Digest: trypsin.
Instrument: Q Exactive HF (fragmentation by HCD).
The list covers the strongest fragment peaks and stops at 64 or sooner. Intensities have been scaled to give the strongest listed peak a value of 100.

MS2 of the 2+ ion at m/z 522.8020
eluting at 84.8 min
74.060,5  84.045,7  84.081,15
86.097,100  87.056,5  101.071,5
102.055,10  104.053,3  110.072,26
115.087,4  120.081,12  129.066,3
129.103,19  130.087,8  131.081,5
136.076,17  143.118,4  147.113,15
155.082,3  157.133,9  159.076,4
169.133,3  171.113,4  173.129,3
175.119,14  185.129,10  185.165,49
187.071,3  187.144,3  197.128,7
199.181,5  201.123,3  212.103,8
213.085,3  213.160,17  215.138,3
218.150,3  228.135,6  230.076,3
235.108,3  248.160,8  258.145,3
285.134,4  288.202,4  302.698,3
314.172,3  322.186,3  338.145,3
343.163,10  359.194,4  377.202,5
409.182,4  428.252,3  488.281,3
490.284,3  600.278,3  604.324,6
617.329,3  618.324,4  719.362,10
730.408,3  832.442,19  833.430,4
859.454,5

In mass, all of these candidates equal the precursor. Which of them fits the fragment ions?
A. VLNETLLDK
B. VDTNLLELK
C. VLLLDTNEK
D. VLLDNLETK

VLLDNLETK, candidate D. In terms of matched b and y ions, the counts are 3 for A, 1 for B, 4 for C and 8 for D.

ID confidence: confident, 99%
Labelled peaks: imm T = 74.060, imm E-H2O = 84.045, imm K-NH3 = 84.081, imm L/I = 86.097, imm N = 87.056, imm E = 102.055, y1-H2O+ = 129.103, y1-NH3+ = 130.087, y1+ = 147.113, a2+ = 185.165, b2+ = 213.160, internal-NL = 228.135, internal-DN = 230.076, y2+ = 248.160, internal-LDN = 343.163, y3-H2O+ = 359.194, y3+ = 377.202, y4+ = 490.284, y5+ = 604.324, y6+ = 719.362, y7+ = 832.442